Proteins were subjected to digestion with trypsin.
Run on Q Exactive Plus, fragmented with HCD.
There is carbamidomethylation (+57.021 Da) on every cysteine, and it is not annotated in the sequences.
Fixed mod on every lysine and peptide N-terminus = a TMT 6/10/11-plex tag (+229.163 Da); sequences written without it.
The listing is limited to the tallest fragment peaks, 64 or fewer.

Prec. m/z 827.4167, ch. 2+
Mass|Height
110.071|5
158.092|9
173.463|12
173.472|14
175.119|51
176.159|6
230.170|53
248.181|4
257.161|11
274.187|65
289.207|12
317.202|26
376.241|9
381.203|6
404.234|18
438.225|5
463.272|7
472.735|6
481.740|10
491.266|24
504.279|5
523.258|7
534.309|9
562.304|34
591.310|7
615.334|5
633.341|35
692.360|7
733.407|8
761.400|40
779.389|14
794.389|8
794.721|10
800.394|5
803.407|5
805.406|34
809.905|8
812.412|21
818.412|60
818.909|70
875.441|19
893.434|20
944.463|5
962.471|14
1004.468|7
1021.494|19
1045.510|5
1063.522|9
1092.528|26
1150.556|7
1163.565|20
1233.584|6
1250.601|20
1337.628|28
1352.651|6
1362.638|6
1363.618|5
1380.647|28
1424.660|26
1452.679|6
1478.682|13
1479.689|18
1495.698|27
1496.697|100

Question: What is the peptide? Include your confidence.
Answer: {"SSSAAQNSTSTEVR": "99%"}

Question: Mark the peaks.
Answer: 158.092 is y1-NH3, 175.119 is y1, 230.170 is intact tag, 257.161 is y2-NH3, 274.187 is y2, 289.207 is a1, 317.202 is b1, 376.241 is a2, 404.234 is b2, 463.272 is a3, 491.266 is b3, 504.279 is y4, 534.309 is a4, 562.304 is b4, 591.310 is y5, 615.334 is b5-H2O, 633.341 is b5, 692.360 is y6, 733.407 is a6, 761.400 is b6, 779.389 is y7, 818.412 is parent-H2O++, 818.909 is parent-NH3++, 875.441 is b7, 893.434 is y8, 944.463 is b8-H2O, 962.471 is b8, 1004.468 is y9-NH3, 1021.494 is y9, 1045.510 is b9-H2O, 1063.522 is b9, 1092.528 is y10, 1150.556 is b10, 1163.565 is y11, 1233.584 is b11-H2O, 1250.601 is y12, 1337.628 is y13, 1352.651 is a12, 1362.638 is b12-H2O, 1363.618 is b12-NH3, 1380.647 is b12

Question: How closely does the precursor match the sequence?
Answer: theoretical_mz=827.4157; error=+1.2 ppm.

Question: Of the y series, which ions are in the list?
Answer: y1, y2, y4, y5, y6, y7, y8, y9, y10, y11, y12 and y13.

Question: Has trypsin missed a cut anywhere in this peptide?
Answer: Count: 0.